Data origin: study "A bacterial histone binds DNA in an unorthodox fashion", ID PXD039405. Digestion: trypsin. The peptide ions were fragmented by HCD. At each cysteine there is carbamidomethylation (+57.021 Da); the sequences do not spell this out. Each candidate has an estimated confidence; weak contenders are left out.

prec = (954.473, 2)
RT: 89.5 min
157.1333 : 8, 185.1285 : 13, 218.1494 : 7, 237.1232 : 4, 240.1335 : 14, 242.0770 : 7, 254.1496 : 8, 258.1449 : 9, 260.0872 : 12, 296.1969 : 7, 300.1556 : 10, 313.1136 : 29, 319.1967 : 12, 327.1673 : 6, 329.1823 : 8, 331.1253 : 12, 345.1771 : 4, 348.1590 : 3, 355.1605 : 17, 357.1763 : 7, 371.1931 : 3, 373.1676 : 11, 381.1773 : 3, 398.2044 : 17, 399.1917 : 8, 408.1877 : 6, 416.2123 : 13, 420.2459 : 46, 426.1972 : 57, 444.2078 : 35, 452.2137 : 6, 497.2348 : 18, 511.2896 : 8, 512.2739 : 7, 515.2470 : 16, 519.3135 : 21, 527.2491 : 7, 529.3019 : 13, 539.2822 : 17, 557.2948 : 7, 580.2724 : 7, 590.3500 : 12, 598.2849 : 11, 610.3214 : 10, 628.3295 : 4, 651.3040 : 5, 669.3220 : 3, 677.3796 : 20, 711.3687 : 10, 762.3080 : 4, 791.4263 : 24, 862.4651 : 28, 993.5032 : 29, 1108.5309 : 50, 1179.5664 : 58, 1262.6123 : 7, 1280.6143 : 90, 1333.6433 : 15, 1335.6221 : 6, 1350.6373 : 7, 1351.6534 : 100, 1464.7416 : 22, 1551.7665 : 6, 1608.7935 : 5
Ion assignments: y2 = 218.1494; y3 = 319.1967; y4 = 420.2459; y5 = 519.3135; y6 = 590.3500; y7 = 677.3796; y8 = 791.4263; y9 = 862.4651; y10 = 993.5032; y11 = 1108.5309; y12 = 1179.5664; y13 = 1280.6143; y14 = 1351.6534; y15 = 1464.7416; y16 = 1551.7665; y17 = 1608.7935; b2 = 185.1285; b3 = 300.1556; b4 = 357.1763; b5 = 444.2078; b6 = 557.2948; b7 = 628.3295; y13-H2O = 1262.6123; y14-H2O = 1333.6433; b5-H2O = 426.1972; b6-H2O = 539.2822; b7-H2O = 610.3214; b8-H2O = 711.3687; a2 = 157.1333; a4 = 329.1823; a5 = 416.2123; a6 = 529.3019; int(GSI-H2O) = 240.1335; int(DGS-H2O) = 242.0770; int(GSI) = 258.1449; int(DGS) = 260.0872; int(ADGS) = 331.1253
Candidates, best first:
* IADGSIATADMANSAVTTAK (secure)
Molecular formula: C78H134N22O31S | Backbone bonds with an ion: 17 of 19 | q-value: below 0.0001 | Protein: Cell wall surface anchor family protein (Bd2872, Q6MJA9) | Protein positions: 412-431 | Protein's organism: Bdellovibrio bacteriovorus | Observed mass: 1906.931 Da